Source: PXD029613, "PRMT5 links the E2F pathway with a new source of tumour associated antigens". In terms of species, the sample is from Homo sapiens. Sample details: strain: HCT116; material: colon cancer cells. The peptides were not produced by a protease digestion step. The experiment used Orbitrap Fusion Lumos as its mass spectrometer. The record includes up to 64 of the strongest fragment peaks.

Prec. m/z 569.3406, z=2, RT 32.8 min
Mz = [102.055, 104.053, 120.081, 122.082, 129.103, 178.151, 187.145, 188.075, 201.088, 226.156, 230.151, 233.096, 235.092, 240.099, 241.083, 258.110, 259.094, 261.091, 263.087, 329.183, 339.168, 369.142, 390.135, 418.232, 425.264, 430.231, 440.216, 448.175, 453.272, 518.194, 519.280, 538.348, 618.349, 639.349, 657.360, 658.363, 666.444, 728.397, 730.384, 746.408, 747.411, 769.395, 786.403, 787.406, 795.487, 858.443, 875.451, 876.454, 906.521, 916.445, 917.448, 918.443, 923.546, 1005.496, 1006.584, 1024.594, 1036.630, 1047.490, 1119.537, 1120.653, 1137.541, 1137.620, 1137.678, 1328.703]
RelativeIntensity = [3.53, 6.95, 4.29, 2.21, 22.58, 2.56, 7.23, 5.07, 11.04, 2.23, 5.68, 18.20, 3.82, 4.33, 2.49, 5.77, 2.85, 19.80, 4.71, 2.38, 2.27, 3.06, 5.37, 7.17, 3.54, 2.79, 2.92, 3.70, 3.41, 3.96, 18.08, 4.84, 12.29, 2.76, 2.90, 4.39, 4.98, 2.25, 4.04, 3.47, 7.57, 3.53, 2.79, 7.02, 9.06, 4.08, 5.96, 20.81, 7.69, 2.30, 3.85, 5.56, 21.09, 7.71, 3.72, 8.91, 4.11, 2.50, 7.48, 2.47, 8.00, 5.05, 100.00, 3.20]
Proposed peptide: TLQEKIHRL (confidence 90%)
Mods: none
Chemical formula: C50H88N16O14
Monoisotopic mass: 1136.6666 Da
Precursor error: +0.0 ppm
Cleavages seen: 7 of 8
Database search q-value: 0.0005
From protein: Centrosomal protein CEP57L1 (CEP57L1, Q8IYX8)
Observed mass: 1136.667 Da
Order not shown by the fragments: H7-R8
What each peak is: [(1137.678, "precursor"), (923.546, "y7"), (795.487, "y6"), (906.521, "y7-NH3"), (187.145, "a2"), (666.444, "y5"), (538.348, "y4"), (1036.630, "y8"), (1006.584, "b8"), (425.264, "y3"), (102.055, "immonium E"), (453.272, "y7-H2O++")]
Likely also present: MEEQVTKAEA (2+), giving b2 261.091, b3 390.135, y4 418.232, b4 518.194, y5 519.280, y6 618.349, y7 746.408, y8 875.451, b8 917.448